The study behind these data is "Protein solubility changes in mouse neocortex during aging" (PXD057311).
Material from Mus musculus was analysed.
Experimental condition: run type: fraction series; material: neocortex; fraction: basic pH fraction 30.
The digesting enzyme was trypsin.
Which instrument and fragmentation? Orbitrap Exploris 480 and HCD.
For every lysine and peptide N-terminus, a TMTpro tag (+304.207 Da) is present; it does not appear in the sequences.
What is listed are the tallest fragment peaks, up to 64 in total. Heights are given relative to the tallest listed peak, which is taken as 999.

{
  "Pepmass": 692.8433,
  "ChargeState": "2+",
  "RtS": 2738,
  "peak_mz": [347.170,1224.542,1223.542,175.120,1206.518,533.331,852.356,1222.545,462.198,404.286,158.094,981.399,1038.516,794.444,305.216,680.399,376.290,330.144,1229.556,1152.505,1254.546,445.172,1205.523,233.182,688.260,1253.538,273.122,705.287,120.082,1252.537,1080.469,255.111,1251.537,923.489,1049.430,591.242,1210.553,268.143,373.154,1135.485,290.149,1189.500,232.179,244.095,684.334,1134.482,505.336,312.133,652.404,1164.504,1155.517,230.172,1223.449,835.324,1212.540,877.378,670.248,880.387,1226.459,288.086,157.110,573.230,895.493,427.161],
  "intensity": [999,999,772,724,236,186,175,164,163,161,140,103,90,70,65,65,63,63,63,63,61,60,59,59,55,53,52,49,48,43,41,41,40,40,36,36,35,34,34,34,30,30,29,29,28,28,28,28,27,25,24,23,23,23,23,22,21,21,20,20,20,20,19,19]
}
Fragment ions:
mz,ion
175.120,y(1) +R
290.149,y(2) +D
347.170,y(3) +G
462.198,y(4) +D
591.242,y(5) +E
705.287,y(6) +N
852.356,y(7) +F
981.399,y(8) +E
404.286,b(1) +V
533.331,b(2) +E
680.399,b(3) +F
794.444,b(4) +N
923.489,b(5) +E
1038.516,b(6) +D
157.110,y(1)-H2O
158.094,y(1)-NH3
273.122,y(2)-NH3
330.144,y(3)-NH3
445.172,y(4)-NH3
573.230,y(5)-H2O
688.260,y(6)-NH3
835.324,y(7)-NH3
376.290,a(1)
505.336,a(2)
652.404,a(3)
895.493,a(5)
684.334,p-NH3^2
244.095,internal NE
288.086,internal DGD
120.082,imm(F)
305.216,whole tag
Candidate: VEFNEDGDR, 99%
Modified residues: only the fixed ones | Calculated mass: 1383.6591 Da | Share of listed intensity explained: 53% | Bond coverage: 8 of 8 | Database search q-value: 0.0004 | Source protein: Glutamate receptor ionotropic, NMDA 1 (Grin1, P35438) | Residues: 338-346 | Taxon: Mus musculus | Residues the ladder does not order: none